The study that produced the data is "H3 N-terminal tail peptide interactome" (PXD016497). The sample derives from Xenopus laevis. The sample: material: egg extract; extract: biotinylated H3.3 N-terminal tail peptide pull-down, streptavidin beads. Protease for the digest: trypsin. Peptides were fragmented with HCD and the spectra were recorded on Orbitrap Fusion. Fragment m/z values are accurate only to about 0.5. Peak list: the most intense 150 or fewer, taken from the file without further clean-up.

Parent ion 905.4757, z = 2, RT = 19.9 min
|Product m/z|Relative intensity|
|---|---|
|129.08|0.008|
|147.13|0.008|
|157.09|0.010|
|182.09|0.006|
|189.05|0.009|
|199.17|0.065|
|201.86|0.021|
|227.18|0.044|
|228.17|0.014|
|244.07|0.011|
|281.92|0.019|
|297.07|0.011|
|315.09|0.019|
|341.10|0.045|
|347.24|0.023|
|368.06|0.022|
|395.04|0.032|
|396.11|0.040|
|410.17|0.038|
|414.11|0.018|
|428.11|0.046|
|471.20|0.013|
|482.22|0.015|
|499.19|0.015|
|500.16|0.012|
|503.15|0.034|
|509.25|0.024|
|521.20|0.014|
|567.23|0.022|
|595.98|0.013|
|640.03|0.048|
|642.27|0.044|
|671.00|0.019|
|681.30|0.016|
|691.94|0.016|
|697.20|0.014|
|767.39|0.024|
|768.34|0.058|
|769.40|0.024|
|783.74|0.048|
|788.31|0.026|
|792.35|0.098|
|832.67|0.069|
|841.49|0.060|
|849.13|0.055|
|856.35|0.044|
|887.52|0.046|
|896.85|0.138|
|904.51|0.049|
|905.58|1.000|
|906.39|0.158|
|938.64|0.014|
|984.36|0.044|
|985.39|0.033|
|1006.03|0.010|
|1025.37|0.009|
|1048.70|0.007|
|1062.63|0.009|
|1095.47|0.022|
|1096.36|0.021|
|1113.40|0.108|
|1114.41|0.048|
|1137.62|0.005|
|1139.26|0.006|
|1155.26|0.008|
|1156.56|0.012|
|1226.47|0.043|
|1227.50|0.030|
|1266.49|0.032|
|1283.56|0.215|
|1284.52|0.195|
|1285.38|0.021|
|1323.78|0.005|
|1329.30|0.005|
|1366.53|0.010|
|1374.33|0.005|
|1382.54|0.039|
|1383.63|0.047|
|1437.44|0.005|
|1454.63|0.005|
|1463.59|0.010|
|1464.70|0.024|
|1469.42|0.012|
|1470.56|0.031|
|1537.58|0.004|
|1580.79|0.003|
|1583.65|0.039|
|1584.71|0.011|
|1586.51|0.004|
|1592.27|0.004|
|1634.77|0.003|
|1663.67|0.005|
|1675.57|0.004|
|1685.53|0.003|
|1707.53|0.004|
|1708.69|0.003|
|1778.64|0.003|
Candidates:
1. ILNSVGIETDQHRAEK (0.99)
Calculated mass: 1808.9381 Da | Share of listed intensity explained: 45% | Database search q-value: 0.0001 | Order not shown by the fragments: T9-D10, Q11-H12, A14-E15
Labelled peaks:
- 129.08: y1-H2O
- 147.13: y1
- 199.17: a2
- 227.18: b2
- 341.10: b3
- 347.24: y3
- 410.17: b4-H2O
- 428.11: b4
- 499.19: a5
- 503.15: y4
- 509.25: b5-H2O
- 567.23: b6-NH3
- 642.27: y11 2+
- 691.94: y12 2+
- 697.20: b7
- 768.34: y6
- 769.40: y6 13C
- 792.35: y14 2+
- 832.67: b15 2+
- 849.13: y15 2+
- 896.85: prec-H2O 2+
- 984.36: y8
- 985.39: y8 13C
- 1025.37: b10-NH3
- 1095.47: y9-H2O
- 1113.40: y9
- 1114.41: y9 13C
- 1226.47: y10
- 1227.50: y10 13C
- 1266.49: y11-NH3
- 1283.56: y11
- 1284.52: y11 13C
- 1382.54: y12
- 1463.59: b13
- 1583.65: y14
- 1584.71: y14 13C
- 1663.67: b15